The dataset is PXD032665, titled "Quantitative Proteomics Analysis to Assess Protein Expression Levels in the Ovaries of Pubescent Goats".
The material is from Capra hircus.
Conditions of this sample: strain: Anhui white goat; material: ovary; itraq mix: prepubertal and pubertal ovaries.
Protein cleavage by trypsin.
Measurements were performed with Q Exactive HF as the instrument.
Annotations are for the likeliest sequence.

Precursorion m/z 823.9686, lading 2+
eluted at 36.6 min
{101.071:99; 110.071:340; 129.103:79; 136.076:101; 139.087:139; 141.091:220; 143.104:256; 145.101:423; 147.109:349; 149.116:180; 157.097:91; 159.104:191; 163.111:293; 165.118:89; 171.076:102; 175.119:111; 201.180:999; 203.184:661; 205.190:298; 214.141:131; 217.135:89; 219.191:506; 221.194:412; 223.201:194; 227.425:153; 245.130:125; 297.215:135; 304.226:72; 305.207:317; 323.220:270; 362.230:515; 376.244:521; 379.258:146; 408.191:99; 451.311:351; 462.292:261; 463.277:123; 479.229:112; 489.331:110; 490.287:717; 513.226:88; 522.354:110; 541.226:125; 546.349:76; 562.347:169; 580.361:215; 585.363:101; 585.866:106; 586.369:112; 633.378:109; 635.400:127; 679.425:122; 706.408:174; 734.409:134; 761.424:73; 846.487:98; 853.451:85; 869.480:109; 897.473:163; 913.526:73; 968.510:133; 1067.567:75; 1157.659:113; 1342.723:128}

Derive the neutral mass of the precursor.
1645.923 Da, the result of (m/z minus 1.00728) times 2.

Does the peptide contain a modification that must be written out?
Yes; an iTRAQ 8-plex tag on the N-terminus and an iTRAQ 8-plex tag on K9.

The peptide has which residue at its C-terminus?
Lysine, K.

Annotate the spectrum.
- immonium Q, 101.071
- immonium Y, 136.076
- b1, 362.230
- internal PFY, 408.191
- y1, 451.311
- a2, 462.292
- internal PFYA, 479.229
- b2, 490.287
- y2-H2O, 562.347
- y2, 580.361
- y3, 679.425
- b4, 734.409
- a5, 869.480
- b5, 897.473
- y5, 913.526
- b6, 968.510
- b7, 1067.567
- y7, 1157.659

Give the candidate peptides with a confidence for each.
(itraq8)-GQPFYAVEK(itraq8)
Confidence: 99%